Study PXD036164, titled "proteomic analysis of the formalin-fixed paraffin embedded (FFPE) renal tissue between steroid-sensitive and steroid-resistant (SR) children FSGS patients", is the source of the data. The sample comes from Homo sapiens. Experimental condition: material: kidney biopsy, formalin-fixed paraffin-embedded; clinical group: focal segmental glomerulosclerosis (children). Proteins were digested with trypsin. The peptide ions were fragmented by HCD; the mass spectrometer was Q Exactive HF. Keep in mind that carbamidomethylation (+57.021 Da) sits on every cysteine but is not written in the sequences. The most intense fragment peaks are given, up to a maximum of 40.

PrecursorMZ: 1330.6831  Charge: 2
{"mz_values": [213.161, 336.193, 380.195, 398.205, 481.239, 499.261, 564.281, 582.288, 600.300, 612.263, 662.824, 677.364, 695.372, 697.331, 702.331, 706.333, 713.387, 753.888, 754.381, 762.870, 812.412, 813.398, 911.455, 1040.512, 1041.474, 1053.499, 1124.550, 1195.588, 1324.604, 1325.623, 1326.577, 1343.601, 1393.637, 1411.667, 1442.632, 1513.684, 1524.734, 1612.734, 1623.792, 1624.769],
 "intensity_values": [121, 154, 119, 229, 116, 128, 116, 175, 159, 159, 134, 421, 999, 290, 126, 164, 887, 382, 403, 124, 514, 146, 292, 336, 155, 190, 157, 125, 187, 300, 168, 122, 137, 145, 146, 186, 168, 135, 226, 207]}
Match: TGPAATTLPDGAAAESLVESSEVAVIGF - 90%
Molecular formula: C116H186N28O43
Protein match: Protein disulfide-isomerase (P4HB, P07237)
Location: 133-160
Observed mass: 2659.352 Da
Fragment assignments: 213.16 [internal LV] | 336.19 [y3] | 380.20 [b5-H2O] | 398.21 [b5] | 481.24 [b6-H2O] | 582.29 [b7-H2O] | 600.30 [b7] | 695.37 [b8-H2O] | 713.39 [b8] | 1124.55 [b13] | 1195.59 [b14] | 1393.64 [b16-H2O] | 1411.67 [b16] | 1524.73 [b17] | 1623.79 [b18]